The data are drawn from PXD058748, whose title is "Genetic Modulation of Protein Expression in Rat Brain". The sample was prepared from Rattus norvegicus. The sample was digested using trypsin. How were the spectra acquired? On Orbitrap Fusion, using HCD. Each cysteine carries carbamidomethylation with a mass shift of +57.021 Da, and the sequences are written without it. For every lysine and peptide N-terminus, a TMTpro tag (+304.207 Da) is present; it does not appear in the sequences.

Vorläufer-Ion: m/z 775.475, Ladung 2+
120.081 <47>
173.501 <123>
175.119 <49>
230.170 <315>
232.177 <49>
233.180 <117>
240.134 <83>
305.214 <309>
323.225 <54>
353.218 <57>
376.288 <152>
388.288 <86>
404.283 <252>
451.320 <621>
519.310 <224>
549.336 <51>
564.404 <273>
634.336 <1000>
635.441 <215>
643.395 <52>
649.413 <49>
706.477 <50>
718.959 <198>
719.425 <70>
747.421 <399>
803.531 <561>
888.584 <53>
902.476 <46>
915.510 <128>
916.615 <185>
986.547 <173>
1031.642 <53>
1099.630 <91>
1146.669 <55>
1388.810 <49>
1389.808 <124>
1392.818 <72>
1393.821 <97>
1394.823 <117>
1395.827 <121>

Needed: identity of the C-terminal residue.
Lysine [K].

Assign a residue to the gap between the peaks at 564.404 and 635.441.
The distance between the peaks is 71.037, which fits the residue mass of alanine (A), 71.037.

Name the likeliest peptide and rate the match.
VDDLPAALK - confident, 99%

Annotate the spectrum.
634.336 = b3, 451.320 = y1, 803.531 = y5, 747.421 = b4, 305.214 = intact tag, 564.404 = y2, 404.283 = b1, 519.310 = b2, 635.441 = y3, 916.615 = y6, 986.547 = b7, 376.288 = a1, 915.510 = b6, 1099.630 = b8, 240.134 = int(PAA), 719.425 = a4, 353.218 = int(LPAA), 1146.669 = y8, 1031.642 = y7, 706.477 = y4

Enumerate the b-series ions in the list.
b1, b2, b3, b4, b6, b7 and b8.

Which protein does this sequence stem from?
Protein GOLM2 (Golm2, D3ZW58), residues 261 to 269; it is shared, with other genes numbering 1.

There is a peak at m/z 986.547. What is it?
That peak, m/z 986.547, is b7: the first 7 residues (VDDLPAA), charge 1+.